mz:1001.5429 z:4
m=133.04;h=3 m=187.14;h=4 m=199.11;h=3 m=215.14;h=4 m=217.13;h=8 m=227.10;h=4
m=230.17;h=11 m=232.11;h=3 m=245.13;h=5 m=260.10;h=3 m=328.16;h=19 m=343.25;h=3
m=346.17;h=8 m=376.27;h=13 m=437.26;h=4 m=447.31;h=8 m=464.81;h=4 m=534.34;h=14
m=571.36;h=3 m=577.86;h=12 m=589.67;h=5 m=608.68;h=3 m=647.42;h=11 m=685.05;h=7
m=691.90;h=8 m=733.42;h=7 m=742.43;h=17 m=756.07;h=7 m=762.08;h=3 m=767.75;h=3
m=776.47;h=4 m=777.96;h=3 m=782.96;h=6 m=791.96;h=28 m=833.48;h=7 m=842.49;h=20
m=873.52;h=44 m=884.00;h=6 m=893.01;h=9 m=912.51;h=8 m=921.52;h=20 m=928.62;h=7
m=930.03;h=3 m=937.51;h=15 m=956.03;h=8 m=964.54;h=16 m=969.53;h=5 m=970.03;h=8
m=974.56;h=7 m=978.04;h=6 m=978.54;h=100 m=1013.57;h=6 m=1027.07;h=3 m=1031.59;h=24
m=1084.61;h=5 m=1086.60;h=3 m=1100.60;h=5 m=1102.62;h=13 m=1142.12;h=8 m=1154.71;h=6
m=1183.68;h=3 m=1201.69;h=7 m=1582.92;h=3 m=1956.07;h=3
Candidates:
* [+229.1629]-IVEK[+229.1629]PEPMTVTTGNPFTLEC[+57.0215]VVAGTPELSAK[+229.1629] (confidence 0.99)
Mods: a TMT 6/10/11-plex tag on the N-terminus, a TMT 6/10/11-plex tag on K4, carbamidomethylation on C20 and a TMT 6/10/11-plex tag on K31
Calculated monoisotopic mass: 4002.1666 Da
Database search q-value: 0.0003
Neutral mass: 4002.142 Da
Stretches of unproven order: V2-E3, P5-E6, P7-M8, T17-V21
Peak annotations: [(133.04, "immonium C(cam)"), (187.14, "internal-TL-CO"), (199.11, "internal-TP"), (215.14, "internal-TL"), (217.13, "internal-PF-CO"), (227.10, "internal-PE"), (230.17, "tag ion"), (232.11, "internal-C[+57.0215]V-CO"), (245.13, "internal-PF"), (260.10, "internal-C[+57.0215]V"), (328.16, "internal-PFT-H2O"), (343.25, "b1"), (346.17, "internal-PFT"), (376.27, "y1"), (437.26, "y6²⁺"), (447.31, "y2"), (464.81, "b4²⁺"), (534.34, "y3"), (571.36, "b3"), (577.86, "b6²⁺"), (647.42, "y4"), (691.90, "b8²⁺"), (733.42, "b9-H2O²⁺"), (742.43, "b9²⁺"), (776.47, "y5"), (782.96, "b10-H2O²⁺"), (791.96, "b10²⁺"), (833.48, "b11-H2O²⁺"), (842.49, "b11²⁺"), (873.52, "y6"), (884.00, "b12-H2O²⁺"), (893.01, "b12²⁺"), (912.51, "b13-H2O²⁺"), (921.52, "b13²⁺"), (928.62, "b4"), (969.53, "b14-H2O²⁺"), (970.03, "b14-NH3²⁺"), (974.56, "y7"), (978.54, "b14²⁺"), (1013.57, "y8-H2O"), (1027.07, "b15²⁺"), (1031.59, "y8"), (1084.61, "y9-H2O"), (1100.60, "b16²⁺"), (1102.62, "y9"), (1142.12, "b17-H2O²⁺"), (1154.71, "b6"), (1183.68, "y10-H2O"), (1201.69, "y10"), (1582.92, "b10"), (1956.07, "b14")]

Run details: Proteins were subjected to digestion with trypsin. The peptide ions were fragmented by HCD.